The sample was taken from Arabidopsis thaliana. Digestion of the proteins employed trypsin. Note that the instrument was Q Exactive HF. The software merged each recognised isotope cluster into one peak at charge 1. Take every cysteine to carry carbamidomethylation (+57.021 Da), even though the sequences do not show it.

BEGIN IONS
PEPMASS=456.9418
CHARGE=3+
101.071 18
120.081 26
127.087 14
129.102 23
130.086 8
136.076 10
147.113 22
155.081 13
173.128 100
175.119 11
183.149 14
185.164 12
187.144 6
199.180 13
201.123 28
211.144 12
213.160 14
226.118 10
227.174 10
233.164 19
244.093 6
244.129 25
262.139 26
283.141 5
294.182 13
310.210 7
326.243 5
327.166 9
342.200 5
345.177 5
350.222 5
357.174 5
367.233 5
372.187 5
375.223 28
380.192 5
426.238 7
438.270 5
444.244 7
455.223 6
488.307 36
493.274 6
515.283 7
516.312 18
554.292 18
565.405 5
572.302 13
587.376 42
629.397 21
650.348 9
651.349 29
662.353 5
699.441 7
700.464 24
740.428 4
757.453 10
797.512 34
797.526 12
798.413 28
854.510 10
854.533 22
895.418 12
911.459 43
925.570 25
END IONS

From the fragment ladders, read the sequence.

The precursor sits at m/z 456.9418 with charge 3+, so the neutral mass is 1367.804 Da.

y series, C-terminal end first, starting from the mass of water plus a proton (19.018):
y1 147.113: +128.095 = K
y2 262.139: +115.026 = D
y3 375.223: +113.084 = L/I
y4 488.307: +113.084 = L/I
y5 587.376: +99.069 = V
y6 700.464: +113.088 = L/I
y7 797.512: +97.048 = P
y8 854.533: +57.021 = G
y9 925.570: +71.037 = A
What remains between the final y ion and the whole peptide (MH+)? 443.24 = unidentified residues

With a proton (1.007) as the starting point, the b ladder from the N-terminus reads:
b2 201.123: +200.116 = possibly L/I + S, or T + V (order not shown)
b4 345.177: +144.054 = possibly G + S (order not shown)
b5 444.244: +99.067 = V
b6 515.283: +71.039 = A
b7 572.302: +57.019 = G

These steps get as far as <gap 200.116><gap 144.054>VAGPLVLLDK, leaving the gaps open. L stands for leucine or isoleucine, which have the same mass.

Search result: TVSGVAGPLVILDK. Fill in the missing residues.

200.116: TV, 200.116 by calculation
144.054: SG, 144.053 by calculation
Calculated mass 1367.802 Da; observed 1367.804 Da.

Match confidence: 99%
Marked peaks: 127.087: internal GP-CO, 129.102: y1-H2O+, 130.086: y1-NH3+, 147.113: y1+, 155.081: internal GP, 173.128: a2+, 183.149: internal PL-CO, 185.164: internal LV-CO, 199.180: internal IL-CO, 201.123: b2+, 211.144: internal PL, 213.160: internal LV, 226.118: internal AGP, 227.174: internal IL, 244.129: y2-H2O+, 262.139: y2+, 310.210: internal PLV, 326.243: internal LVI, 327.166: b4-H2O+, 342.200: internal ILD, 345.177: b4+, 367.233: internal GPLV, 375.223: y3+, 426.238: b5-H2O+, 444.244: b5+, 488.307: y4+, 515.283: b6+, 554.292: b7-H2O+, 572.302: b7+, 587.376: y5+, 651.349: b8-H2O+, 700.464: y6+, 797.512: y7+, 854.533: y8+, 925.570: y9+